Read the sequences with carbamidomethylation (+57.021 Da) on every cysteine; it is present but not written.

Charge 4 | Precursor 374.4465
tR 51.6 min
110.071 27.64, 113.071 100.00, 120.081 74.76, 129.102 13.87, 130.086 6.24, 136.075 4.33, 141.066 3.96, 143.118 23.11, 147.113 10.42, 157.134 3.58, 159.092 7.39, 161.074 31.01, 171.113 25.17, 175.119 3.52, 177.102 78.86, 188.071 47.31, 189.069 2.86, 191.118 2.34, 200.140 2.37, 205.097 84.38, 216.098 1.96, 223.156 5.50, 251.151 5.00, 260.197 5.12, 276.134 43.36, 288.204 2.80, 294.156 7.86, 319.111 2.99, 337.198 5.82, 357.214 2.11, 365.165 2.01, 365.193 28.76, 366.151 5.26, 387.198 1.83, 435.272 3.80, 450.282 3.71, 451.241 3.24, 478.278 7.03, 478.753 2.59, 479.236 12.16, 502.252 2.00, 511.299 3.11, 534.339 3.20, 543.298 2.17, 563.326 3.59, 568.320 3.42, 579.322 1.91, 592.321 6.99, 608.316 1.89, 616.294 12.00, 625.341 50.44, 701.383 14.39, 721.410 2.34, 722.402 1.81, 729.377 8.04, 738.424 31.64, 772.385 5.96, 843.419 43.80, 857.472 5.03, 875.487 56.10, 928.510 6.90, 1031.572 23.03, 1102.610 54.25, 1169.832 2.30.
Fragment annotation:
- y1, 147.113
- y2, 260.197
- y4, 511.299
- y5, 568.320
- y6, 625.341
- y7, 738.424
- y8, 875.487
- y10, 1031.572
- y11, 1102.610
- b2, 189.069
- y1-H2O, 129.102
- y1-NH3, 130.086
- y3-NH3, 357.214
- y6-NH3, 608.316
- y11-NH3(2+), 543.298
- a2, 161.074
- int GFA, 276.134
- int GVH, 294.156
- int HNI, 365.193
- int GGHN, 366.151
- imm H, 110.071
- imm F, 120.081
Sequence: GMGFAGVHIGGHNIK (prob. 99%)
Modified residues: none | Formula: C66H103N21O17S | Precursor mass error: +0.5 ppm | Cleavages seen: 10 of 14 | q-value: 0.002 | Precursor neutral mass: 1493.757 Da | Order not fixed by the main ion series: G1-M2, G3-F4, G6-V7, H12-N13

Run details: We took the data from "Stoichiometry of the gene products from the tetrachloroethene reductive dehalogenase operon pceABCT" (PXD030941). Digestion was done with trypsin. Spectra from Orbitrap Exploris 480.